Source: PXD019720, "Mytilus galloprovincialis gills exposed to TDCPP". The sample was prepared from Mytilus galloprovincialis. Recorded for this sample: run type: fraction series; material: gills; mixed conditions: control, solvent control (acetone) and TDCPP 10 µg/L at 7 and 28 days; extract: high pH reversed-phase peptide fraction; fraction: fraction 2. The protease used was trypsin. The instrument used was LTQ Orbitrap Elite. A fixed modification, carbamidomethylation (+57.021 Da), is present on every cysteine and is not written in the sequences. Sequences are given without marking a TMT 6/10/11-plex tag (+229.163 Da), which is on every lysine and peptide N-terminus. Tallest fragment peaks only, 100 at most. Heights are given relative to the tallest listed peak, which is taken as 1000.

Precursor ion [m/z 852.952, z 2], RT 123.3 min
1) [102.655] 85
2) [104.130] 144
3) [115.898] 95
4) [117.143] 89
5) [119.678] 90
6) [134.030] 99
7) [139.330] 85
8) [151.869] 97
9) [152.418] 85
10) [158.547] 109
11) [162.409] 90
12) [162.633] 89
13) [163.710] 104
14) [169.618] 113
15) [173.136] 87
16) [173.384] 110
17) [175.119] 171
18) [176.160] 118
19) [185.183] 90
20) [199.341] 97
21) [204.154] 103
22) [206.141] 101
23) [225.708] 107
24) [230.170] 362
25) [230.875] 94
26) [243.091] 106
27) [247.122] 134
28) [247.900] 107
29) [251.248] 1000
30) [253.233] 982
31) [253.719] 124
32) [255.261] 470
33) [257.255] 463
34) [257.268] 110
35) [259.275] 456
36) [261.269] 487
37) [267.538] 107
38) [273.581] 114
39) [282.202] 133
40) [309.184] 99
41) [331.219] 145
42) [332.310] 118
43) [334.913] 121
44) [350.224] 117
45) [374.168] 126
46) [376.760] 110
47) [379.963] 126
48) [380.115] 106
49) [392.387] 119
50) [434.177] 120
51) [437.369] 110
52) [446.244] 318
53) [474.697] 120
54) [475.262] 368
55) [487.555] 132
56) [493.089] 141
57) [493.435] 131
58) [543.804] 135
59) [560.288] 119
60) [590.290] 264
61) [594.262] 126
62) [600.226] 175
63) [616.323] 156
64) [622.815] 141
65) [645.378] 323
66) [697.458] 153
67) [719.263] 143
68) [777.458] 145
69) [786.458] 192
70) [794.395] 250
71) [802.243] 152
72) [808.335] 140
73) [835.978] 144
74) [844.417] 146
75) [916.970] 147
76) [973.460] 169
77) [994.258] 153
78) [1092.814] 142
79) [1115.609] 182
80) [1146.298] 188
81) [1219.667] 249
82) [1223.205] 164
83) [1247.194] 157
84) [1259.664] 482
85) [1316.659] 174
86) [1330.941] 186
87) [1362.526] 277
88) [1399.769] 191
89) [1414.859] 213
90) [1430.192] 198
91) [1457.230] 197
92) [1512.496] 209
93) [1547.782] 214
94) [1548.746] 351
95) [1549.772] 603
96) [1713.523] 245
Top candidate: TDNILTLDDQATR (prob. 90%)
Modified residues: only the fixed ones | Matched intensity: 14% | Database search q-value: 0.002 | Neutral mass: 1703.889 Da
Fragment annotation: 175.119 y1 | 475.262 y4 | 590.290 y5 | 1259.664 y11 | 331.219 b1 | 446.244 b2 | 560.288 b3 | 786.458 b5 | 1115.609 b8 | 230.170 whole tag